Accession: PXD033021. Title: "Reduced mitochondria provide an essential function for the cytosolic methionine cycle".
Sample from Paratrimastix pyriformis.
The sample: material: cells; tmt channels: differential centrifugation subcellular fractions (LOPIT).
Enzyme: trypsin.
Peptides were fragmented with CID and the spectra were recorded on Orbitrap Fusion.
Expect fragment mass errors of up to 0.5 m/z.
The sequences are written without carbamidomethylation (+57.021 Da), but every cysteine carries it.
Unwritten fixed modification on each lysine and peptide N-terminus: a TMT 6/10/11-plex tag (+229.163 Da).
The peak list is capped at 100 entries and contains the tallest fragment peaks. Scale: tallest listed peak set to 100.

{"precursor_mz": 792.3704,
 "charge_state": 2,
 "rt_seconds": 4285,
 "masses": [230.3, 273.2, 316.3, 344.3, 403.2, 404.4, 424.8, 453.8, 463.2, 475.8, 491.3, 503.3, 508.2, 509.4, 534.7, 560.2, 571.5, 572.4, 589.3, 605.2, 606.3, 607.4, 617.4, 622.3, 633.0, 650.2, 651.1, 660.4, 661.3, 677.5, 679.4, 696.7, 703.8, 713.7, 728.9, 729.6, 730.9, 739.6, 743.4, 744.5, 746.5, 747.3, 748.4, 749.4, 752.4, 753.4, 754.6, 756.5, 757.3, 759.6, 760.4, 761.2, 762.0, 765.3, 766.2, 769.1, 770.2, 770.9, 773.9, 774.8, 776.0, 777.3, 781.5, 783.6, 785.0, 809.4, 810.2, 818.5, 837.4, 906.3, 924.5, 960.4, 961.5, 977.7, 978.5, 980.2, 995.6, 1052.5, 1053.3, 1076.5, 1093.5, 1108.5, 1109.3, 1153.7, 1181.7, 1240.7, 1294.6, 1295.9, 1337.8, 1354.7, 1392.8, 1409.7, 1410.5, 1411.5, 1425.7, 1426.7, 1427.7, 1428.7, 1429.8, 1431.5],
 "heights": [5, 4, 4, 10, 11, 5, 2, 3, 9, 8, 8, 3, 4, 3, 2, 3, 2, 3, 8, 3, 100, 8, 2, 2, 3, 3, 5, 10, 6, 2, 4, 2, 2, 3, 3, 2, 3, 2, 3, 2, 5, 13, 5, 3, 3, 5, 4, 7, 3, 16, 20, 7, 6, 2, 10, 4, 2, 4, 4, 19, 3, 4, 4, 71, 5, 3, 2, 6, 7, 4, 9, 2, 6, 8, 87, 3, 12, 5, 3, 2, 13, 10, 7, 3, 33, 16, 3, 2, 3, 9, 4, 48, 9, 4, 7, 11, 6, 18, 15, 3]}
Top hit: NFDCASAGEIDR [0.99]
Modifications: only the fixed ones
Precursor error: +0.9 ppm
Intensity explained: 60%
Bond coverage: 11 of 11
Protein's organism: Paratrimastix pyriformis
Neutral mass: 1582.726 Da
Order not fixed by the main ion series: none
Matched peaks: 403.2 is y3 +IDR, 660.4 is y6 +AGE, 747.3 is y7 +S, 818.5 is y8 +A, 978.5 is y9 +C, 1093.5 is y10 +D, 1240.7 is y11 +F, 344.3 is b1 +N, 491.3 is b2 +F, 606.3 is b3 +D, 766.2 is b4 +C, 837.4 is b5 +A, 924.5 is b6 +S, 995.6 is b7 +A, 1052.5 is b8 +G, 1181.7 is b9 +E, 1294.6 is b10 +I, 1409.7 is b11 +D, 273.2 is y2-NH3, 572.4 is y5-NH3, 960.4 is y9-H2O, 961.5 is y9-NH3, 1076.5 is y10-NH3, 316.3 is a1, 463.2 is a2, 809.4 is a5, 589.3 is y5 or b3-NH3, 783.6 is precursor-H2O²⁺, 607.4 is b3 13C, 1053.3 is b8 13C